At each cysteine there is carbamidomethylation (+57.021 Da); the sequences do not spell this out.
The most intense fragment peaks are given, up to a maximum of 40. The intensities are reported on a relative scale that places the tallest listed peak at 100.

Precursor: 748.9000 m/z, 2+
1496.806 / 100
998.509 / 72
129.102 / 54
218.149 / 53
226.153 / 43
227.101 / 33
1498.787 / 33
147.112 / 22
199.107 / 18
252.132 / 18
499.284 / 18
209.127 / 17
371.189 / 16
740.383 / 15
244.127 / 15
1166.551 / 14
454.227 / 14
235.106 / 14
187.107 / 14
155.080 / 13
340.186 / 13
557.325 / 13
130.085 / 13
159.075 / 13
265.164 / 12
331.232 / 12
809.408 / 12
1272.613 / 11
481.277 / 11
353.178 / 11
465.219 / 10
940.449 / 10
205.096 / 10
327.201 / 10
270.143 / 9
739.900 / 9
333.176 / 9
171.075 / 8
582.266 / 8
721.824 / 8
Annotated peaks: 147.112 y1 +K, 218.149 y2 +A, 331.232 y3 +I, 557.325 y5 +PE, 998.509 y9, 226.153 b2 +KP, 327.201 b3 +T, 499.284 b5 +AT, 1166.551 b11, 129.102 y1-H2O, 130.085 y1-NH3, 209.127 b2-NH3, 481.277 b5-H2O, 740.383 p-NH3 2+, 199.107 PT internal, 227.101 PE internal, 252.132 PTA-H2O internal, 270.143 PTA internal, 340.186 PEI internal, 371.189 PTAT internal, 454.227 NPEI internal
Suggested sequence: KPTATPETNPEIAK, very strong, 99%
Chemical formula: C65H109N17O23 | Explained intensity: 60% | Order not fixed by the main ion series: K1-P2, A4-T5, P6-N9, P10-E11

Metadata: Protease for the digest: trypsin. Spectra were acquired on Q Exactive. Fragment m/z values are singly charged equivalents where a charge could be assigned, and as recorded otherwise.